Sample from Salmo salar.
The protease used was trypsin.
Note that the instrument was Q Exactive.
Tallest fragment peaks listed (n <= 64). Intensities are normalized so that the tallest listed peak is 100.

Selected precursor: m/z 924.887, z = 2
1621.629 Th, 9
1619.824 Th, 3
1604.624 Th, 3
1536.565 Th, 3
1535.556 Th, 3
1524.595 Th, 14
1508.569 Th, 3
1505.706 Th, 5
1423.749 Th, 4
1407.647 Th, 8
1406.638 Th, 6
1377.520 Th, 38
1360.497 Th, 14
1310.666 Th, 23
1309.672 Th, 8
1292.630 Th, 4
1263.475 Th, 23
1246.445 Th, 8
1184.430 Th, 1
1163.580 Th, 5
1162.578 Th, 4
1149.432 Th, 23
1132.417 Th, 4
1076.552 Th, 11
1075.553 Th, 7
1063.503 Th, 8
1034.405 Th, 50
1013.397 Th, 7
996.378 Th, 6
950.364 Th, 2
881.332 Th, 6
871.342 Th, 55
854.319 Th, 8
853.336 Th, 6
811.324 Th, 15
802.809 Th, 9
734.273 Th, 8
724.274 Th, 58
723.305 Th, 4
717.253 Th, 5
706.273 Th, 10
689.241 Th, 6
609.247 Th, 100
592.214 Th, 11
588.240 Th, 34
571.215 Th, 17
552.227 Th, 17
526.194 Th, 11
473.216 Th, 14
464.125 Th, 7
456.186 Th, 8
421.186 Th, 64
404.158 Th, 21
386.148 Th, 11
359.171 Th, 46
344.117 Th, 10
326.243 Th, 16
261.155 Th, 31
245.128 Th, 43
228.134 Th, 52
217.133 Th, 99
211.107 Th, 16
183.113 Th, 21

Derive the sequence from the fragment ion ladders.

The neutral mass is 1847.759 Da for the 2+ precursor at m/z 924.887.

y fragments, read from the C-terminus, starting with one water and one proton (19.018):
y2 261.155: +242.137 = a gap consistent with E + L/I, or K + N
y3 421.186: +160.031 = C(+57.02)
y4 552.227: +131.041 = M
y5 609.247: +57.020 = G
y6 724.274: +115.027 = possibly D
y7 871.342: +147.068 = F
y8 1034.405: +163.063 = Y
y9 1149.432: +115.027 = D
y10 1263.475: +114.043 = N
y11 1377.520: +114.045 = N
y12 1524.595: +147.075 = F
y13 1621.629: +97.034 = P
Step from the last y ion to MH+: 227.14 = a gap consistent with A + R, or L/I + N, or Q + V

The steps fix (227.14 Da)PFNNDYF(115.027 Da)GMC[Carbamidomethyl](242.137 Da), where a mass stands for residues that they leave open.

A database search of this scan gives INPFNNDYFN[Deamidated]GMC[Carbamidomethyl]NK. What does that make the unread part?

The gap of 227.14 is IN, calculated 227.127.
The gap of 115.027 is N[Deamidated], calculated 115.027.
The gap of 242.137 is NK, calculated 242.138.
The whole peptide comes to 1847.761 Da, against 1847.759 measured.

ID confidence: 99%
Peak identities: 211.107 is b2-NH3; 217.133 is internal PF-CO; 228.134 is b2; 245.128 is internal PF; 261.155 is y2; 344.117 is internal NND; 359.171 is internal NPF; 404.158 is y3-NH3; 421.186 is y3; 464.125 is internal N[Deamidated]GMC[Carbamidomethyl]; 473.216 is internal NPFN; 552.227 is y4; 588.240 is internal PFNND; 609.247 is y5; 724.274 is y6; 802.809 is y13-NH3++; 811.324 is y13++; 854.319 is y7-NH3; 871.342 is y7; 1034.405 is y8; 1149.432 is y9; 1246.445 is y10-NH3; 1263.475 is y10; 1360.497 is y11-NH3; 1377.520 is y11; 1524.595 is y12; 1604.624 is y13-NH3; 1621.629 is y13